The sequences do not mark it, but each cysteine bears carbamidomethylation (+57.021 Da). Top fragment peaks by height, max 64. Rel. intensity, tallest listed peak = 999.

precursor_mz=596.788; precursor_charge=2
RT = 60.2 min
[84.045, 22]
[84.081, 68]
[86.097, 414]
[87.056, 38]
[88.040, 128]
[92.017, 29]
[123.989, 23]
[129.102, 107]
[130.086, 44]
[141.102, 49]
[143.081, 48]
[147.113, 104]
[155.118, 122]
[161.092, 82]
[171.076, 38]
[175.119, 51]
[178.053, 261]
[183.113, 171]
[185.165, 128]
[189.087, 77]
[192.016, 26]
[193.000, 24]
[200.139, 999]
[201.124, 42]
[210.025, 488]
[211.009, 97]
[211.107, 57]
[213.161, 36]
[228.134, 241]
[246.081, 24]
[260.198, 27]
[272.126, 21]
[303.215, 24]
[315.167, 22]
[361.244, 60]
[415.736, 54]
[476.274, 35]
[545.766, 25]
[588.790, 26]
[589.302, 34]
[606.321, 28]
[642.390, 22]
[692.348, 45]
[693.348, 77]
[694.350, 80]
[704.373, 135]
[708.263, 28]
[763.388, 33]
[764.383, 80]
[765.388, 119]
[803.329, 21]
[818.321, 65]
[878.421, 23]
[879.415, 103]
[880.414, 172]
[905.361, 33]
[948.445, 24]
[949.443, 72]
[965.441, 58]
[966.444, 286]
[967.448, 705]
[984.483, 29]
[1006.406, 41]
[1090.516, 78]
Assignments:
y1: 147.113
y2: 260.198
y3: 361.244
y4: 476.274
y6: 692.348
y7: 763.388
y8: 878.421
y9: 965.441
b2: 228.134
b3: 315.167
y1-H2O: 129.102
y1-NH3: 130.086
b2-NH3: 211.107
a1: 87.056
a2: 200.139
imm(E-H2O): 84.045
imm(K-NH3): 84.081
imm(L/I): 86.097
imm(D): 88.040
Proposed peptide: NLSDASEDTLK (0.99)
Modified residues: none
Elemental formula: C48H81N13O22
Calculated mass: 1191.5619 Da
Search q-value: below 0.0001
Measured neutral mass: 1191.561 Da
Stretches of unproven order: N1-L2, S6-E7

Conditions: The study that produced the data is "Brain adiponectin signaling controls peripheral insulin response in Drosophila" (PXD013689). Sample source (organism): Drosophila melanogaster. The proteins underwent trypsin digestion. MS instrument: Q Exactive.